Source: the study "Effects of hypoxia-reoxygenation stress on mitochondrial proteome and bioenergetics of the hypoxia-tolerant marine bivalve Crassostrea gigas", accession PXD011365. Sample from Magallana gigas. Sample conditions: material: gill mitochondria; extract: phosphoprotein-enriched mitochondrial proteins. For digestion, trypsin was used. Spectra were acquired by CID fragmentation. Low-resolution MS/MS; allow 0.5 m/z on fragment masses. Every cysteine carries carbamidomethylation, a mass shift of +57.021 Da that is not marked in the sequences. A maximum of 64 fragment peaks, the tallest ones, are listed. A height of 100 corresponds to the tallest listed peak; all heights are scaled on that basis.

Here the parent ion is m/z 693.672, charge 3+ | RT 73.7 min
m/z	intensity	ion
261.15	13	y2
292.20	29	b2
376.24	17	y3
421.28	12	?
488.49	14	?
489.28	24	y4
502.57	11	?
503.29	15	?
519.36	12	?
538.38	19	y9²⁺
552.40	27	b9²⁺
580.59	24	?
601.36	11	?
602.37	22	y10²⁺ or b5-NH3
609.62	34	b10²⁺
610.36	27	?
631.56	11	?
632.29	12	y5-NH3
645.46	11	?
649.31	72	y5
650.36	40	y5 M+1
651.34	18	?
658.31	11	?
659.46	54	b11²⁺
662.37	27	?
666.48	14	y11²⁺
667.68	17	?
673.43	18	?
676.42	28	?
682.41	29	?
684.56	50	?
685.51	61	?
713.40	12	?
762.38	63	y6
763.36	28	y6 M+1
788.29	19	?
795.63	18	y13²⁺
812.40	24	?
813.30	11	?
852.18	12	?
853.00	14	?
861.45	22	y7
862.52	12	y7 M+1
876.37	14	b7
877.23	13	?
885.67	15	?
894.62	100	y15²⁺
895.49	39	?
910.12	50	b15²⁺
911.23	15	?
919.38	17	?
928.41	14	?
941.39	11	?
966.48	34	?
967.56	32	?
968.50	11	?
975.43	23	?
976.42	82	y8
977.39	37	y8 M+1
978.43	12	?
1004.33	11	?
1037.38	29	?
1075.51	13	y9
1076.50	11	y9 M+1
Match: YKPTEEQQVDVLCIDNK
How sure: confident
Modifications: only the fixed ones
Elemental formula: C89H143N23O32S
Precursor neutral mass: 2077.994 Da